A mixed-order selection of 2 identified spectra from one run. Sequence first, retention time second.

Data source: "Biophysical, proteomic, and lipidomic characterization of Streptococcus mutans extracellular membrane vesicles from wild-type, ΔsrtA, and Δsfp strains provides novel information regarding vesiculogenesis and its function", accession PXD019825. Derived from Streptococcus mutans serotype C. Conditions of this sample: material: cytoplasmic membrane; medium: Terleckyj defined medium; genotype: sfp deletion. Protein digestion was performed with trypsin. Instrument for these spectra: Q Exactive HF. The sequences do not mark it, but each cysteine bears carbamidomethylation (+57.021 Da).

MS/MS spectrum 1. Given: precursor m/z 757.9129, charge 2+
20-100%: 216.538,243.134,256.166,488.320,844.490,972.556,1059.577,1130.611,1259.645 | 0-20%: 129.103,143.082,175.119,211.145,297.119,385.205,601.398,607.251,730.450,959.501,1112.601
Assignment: AALEASQNELSLIR
Confidence: confident
Other contenders: none in contention
Annotated peaks: 143.08 (b2), 175.12 (y1), 243.13 (internal-LE), 256.17 (b3), 385.21 (b4), 488.32 (y4), 601.40 (y5), 730.45 (y6), 844.49 (y7), 972.56 (y8), 1059.58 (y9), 1112.60 (y10-H2O), 1130.61 (y10), 1259.65 (y11)
Recorded at 68.5 min

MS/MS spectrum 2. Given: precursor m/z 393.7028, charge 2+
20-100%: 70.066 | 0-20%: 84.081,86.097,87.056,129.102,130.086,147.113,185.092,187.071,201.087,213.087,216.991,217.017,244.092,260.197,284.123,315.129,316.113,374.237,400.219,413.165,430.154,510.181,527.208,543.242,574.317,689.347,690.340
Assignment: PDAENLK
Confidence: confident
Other contenders: none in contention
Annotated peaks: 70.07 (imm(P)), 84.08 (imm(K-NH3)), 86.10 (imm(L/I)), 87.06 (imm(N)), 129.10 (y1-H2O), 130.09 (y1-NH3), 147.11 (y1), 185.09 (a2), 187.07 (internal-DA), 201.09 (internal-AE), 213.09 (b2), 244.09 (internal-EN), 260.20 (y2), 284.12 (b3), 315.13 (internal-AEN), 316.11 (internal-DAE), 374.24 (y3), 413.17 (b4), 430.15 (internal-DAEN), 510.18 (b5-NH3), 527.21 (b5), 574.32 (y5), 689.35 (y6)
Recorded at 79.8 min